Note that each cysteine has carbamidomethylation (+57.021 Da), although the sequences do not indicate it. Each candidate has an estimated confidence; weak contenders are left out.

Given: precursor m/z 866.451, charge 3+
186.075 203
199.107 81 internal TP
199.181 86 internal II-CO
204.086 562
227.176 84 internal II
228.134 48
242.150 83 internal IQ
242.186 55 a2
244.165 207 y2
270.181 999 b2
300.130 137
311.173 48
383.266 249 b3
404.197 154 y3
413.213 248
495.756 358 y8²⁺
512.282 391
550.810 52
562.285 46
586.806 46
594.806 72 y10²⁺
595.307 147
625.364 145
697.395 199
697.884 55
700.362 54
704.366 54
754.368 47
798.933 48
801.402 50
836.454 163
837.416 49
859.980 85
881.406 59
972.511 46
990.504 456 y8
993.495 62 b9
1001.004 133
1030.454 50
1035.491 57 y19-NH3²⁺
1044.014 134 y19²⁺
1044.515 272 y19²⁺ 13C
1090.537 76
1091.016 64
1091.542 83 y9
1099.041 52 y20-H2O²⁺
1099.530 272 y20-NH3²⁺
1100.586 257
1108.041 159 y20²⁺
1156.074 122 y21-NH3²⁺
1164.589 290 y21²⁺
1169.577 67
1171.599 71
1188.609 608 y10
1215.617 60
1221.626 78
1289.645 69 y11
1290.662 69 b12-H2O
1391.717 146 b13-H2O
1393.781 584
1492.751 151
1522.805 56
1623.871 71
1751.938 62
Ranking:
- [+43.0058]-LIIQSSNGHITTTPTPTQFLCPK, 90%
Chemical formula: C114H185N31O36S
Calculated mass: 2596.3319 Da
Cleavages seen: 10 of 22
Order not fixed by the main ion series: L1-I2, S5-H9, I10-T12, P16-L20, P22-K23

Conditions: The sample was taken from Homo sapiens. Sample conditions: strain: U2OS; treatment: hydroxyurea; time: 24 h; extract: His10-SUMO-2 conjugate purification (denaturing). Protein digestion was performed with trypsin. Fragmented using HCD.